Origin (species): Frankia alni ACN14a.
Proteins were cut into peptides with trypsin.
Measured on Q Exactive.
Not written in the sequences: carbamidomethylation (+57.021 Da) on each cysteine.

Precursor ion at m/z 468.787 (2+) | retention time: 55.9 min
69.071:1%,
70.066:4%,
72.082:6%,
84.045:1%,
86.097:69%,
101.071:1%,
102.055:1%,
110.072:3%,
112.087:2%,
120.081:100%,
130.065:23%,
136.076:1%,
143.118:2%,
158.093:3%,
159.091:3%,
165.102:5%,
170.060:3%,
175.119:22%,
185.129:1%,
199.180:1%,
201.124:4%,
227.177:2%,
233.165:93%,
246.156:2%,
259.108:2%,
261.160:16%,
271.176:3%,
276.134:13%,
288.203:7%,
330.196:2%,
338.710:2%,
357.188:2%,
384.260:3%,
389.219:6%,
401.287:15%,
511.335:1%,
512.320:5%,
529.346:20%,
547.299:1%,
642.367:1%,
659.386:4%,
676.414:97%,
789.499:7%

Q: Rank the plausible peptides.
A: FIFQILR
Assignment confidence: confident, 99%

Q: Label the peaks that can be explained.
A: imm. Q-NH3 (84.045); imm. L/I (86.097); imm. Q (101.071); imm. R-NH3 (112.087); imm. F (120.081); y1-NH3 (158.093); y1 (175.119); int. IL-CO (199.180); int. IL (227.177); a2 (233.165); b2 (261.160); y2-NH3 (271.176); int. FQ (276.134); y2 (288.203); y5-NH3 2+ (330.196); y5 2+ (338.710); y3-NH3 (384.260); int. IFQ (389.219); y3 (401.287); y4-H2O (511.335); y4-NH3 (512.320); y4 (529.346); y5-NH3 (659.386); y5 (676.414); y6 (789.499)

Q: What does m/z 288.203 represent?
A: The peak at m/z 288.203 is assigned to y2, which represents the last 2 residues (LR), charge 1+.

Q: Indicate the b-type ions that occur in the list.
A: b2.

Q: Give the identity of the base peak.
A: It is imm. F at m/z 120.081: the immonium ion of phenylalanine.